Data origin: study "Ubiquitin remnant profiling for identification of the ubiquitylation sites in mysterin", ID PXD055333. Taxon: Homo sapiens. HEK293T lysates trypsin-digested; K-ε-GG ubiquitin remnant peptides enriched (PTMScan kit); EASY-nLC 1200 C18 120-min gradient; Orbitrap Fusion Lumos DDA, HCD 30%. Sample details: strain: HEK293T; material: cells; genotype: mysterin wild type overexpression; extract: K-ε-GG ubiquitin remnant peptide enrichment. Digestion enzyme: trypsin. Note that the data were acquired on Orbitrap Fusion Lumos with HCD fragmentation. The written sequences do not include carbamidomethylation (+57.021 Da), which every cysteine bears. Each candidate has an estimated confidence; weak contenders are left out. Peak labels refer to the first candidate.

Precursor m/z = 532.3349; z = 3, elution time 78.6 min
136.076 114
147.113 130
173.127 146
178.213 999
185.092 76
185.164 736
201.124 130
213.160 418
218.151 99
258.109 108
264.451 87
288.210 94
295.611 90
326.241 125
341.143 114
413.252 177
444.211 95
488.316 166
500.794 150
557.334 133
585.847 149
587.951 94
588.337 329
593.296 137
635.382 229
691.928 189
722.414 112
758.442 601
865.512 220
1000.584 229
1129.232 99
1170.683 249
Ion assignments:
147.113,y1 +K
218.151,y2 +A
588.337,y6
758.442,y8 +GL
1000.584,y9 +K(+114.04)
500.794,y9^2
557.334,y10^2 +L
1170.683,y11 +G
585.847,y11^2
635.382,y12^2 +V
691.928,y13^2 +L
213.160,b2 +VL
326.241,b3 +L
201.124,y2-NH3
185.164,a2
258.109,internal GAE
413.252,internal GLK(+114.04)
Suggested sequence: VLLVGLK(+114.04)GLGAEIAK (0.99)
Mods: a diglycine remnant of ubiquitin on K7 | Elemental formula: C73H131N19O20 | Calculated mass: 1593.9818 Da | Precursor mass error: +0.7 ppm | Bond coverage: 9 of 14 | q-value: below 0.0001